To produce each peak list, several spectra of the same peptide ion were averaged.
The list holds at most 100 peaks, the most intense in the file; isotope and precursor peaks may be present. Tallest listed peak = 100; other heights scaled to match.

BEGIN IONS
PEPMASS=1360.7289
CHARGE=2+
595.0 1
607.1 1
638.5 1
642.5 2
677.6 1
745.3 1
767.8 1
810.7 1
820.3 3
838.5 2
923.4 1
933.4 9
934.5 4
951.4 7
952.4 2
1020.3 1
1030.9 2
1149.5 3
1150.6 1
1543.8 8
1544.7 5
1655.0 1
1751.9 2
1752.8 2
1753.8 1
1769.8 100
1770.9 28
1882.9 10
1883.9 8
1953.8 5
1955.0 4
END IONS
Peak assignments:
745.3	y6+
1543.8	y13+
1769.8	y15+ +PE
1882.9	y16+ +L
1953.8	y17+ +A
951.4	b9+
820.3	b8-H2O+
933.4	b9-H2O+
952.4	b9+ isotope
1544.7	y13+ isotope
1770.9	y15+ isotope
1883.9	y16+ isotope
1955.0	y17+ isotope
Peptide call: TPLVVQEALPEPVVVEQFEVEVNR (confidence 0.90)
Calculated mass: 2719.4432 Da
Bond coverage: 5 of 23
Residues whose order the peaks leave open: T1-E7, P10-E11, P12-F18, E19-R24

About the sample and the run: Organism(s): Schizosaccharomyces pombe. The method of fragmentation was CID. Low-resolution MS/MS; allow 0.5 m/z on fragment masses.